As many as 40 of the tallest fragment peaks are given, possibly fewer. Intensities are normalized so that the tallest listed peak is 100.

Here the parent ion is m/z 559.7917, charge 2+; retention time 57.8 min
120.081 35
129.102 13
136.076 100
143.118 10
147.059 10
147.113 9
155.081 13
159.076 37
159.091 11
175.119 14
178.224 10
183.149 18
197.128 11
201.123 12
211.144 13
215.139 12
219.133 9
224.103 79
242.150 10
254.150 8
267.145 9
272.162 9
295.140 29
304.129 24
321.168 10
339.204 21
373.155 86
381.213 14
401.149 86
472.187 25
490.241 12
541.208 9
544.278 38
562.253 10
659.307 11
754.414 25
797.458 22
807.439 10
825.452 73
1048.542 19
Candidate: FGEDLPIQLS, probability 90%
Explained intensity: 8%
Backbone bonds with an ion: 3 of 9
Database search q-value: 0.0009
Organism: Homo sapiens
Observed mass: 1117.569 Da
Peaks accounted for:
120.081  F immonium
201.123  y2-H2O
659.307  b6
562.253  b5
219.133  y2

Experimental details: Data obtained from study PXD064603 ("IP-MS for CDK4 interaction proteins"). Origin (species): Homo sapiens. Conditions of this sample: strain: HEK-293T; material: cells; genotype: Flag-CDK4 overexpression; treatment: anti-Flag immunoprecipitation; time: 48 h after transfection; extract: Flag M2-agarose pull-down, SDS-PAGE. Peptides were generated by digestion with trypsin. MS2 spectra: HCD, acquired on Orbitrap Fusion Lumos.